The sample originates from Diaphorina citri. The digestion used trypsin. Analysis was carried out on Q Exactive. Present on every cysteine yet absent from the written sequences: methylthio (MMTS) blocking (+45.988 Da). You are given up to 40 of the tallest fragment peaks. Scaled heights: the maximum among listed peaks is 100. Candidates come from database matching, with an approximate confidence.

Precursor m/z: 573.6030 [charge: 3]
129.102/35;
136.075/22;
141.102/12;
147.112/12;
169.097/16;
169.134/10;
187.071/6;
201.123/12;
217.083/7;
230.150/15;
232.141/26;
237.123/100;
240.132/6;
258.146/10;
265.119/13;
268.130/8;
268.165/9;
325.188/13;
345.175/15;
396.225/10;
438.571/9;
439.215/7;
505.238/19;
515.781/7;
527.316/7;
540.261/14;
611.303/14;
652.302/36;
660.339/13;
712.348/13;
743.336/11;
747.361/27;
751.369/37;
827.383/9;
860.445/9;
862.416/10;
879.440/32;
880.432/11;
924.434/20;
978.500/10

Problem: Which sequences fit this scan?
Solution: TYTKDWPDTATYEK - near certain

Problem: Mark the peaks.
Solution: {"129.102": "y1-H2O", "136.075": "Imm-Y", "147.112": "y1", "237.123": "a2", "258.146": "y2-H2O", "265.119": "b2", "345.175": "int TKD", "439.215": "y3", "540.261": "y4", "611.303": "y5", "712.348": "y6", "827.383": "y7", "924.434": "y8"}
Another precursor seems to contribute: APVQVFGTDGR [z=2] - b2 169.097, y2 232.141, b3 268.165, b4 396.225, y5 505.238, y6 652.302, y7 751.369, y9 978.500